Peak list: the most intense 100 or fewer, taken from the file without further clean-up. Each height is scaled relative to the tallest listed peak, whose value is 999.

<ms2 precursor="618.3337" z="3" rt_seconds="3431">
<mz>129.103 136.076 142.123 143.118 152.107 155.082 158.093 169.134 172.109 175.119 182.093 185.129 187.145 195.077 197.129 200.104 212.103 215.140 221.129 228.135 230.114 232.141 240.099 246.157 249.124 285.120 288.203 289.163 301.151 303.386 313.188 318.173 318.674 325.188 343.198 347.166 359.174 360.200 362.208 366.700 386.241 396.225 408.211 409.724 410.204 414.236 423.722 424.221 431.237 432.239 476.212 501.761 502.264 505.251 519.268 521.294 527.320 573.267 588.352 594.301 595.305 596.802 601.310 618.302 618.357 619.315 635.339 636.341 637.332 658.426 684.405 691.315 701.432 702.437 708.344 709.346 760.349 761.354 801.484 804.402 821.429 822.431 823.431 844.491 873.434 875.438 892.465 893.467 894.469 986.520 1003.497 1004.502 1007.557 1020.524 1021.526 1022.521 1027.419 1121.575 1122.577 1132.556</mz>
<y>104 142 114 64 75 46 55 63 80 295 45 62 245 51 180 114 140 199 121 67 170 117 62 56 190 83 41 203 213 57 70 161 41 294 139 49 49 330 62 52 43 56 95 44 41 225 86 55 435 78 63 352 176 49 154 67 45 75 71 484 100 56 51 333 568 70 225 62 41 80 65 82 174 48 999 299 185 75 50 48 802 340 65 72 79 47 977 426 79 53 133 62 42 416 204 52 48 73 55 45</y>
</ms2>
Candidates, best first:
1) RNHLNPNYE[+57.0215]LEKLR (probable)
Modifications: carbamidomethylation on E9; Theoretical neutral mass: 1851.9704 Da; Matched intensity: 13%; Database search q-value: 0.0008; Measured neutral mass: 1851.979 Da
Annotation:
mz,ion
136.076,immonium Y
158.093,y1-NH3
175.119,y1
288.203,y2
318.173,b5^2
318.674,b5^2+i
366.700,b6^2
408.211,b3
414.236,y6-NH3^2
423.722,b7^2
424.221,b7^2+i
505.251,b8^2
521.294,b4
601.310,y9-NH3^2
635.339,b5
636.341,b5+i
658.426,y5
844.491,y6
1007.557,y7

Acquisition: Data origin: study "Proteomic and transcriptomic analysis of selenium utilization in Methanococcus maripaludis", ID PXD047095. The sample was taken from Methanococcus maripaludis. Proteins were cut into peptides with trypsin. Instrument: Q Exactive, HCD.